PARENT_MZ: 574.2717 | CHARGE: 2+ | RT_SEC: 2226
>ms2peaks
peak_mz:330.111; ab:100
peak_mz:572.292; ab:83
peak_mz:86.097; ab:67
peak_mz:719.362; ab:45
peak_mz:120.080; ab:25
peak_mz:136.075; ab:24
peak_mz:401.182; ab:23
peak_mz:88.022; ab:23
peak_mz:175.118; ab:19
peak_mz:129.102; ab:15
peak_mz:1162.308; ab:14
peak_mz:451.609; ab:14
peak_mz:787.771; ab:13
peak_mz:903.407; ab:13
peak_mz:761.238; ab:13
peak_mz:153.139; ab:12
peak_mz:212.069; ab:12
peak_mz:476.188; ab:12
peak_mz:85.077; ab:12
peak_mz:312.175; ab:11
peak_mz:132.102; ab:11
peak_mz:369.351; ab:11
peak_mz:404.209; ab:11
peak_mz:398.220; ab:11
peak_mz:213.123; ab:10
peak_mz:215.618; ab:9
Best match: [Gln->pyro-Glu]-QAM[Oxidation]VFPYHR - almost certain, 99%
Modified residues: cyclisation to pyroglutamate on the N-terminus and oxidation on M3
Monoisotopic mass: 1146.5280 Da
Bond coverage: 5 of 8
From protein: Neurogenic locus notch homolog protein 3 (NOTCH3, Q9UM47)
Protein's organism: Homo sapiens
Observed mass: 1146.529 Da
Fragment assignments: 330.111 -> b3; 572.292 -> y4; 719.362 -> y5; 120.080 -> imm. F; 136.075 -> imm. Y; 175.118 -> y1; 312.175 -> y2

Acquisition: Organism of origin: Homo sapiens. Experimental condition: material: kidney tumour tissue; clinical group: renal cell carcinoma; extract: HLA class I immunopeptides (W6/32 immunoprecipitation); fraction: 2. These are peptides measured without any protease digest. Instrument used: Q Exactive HF.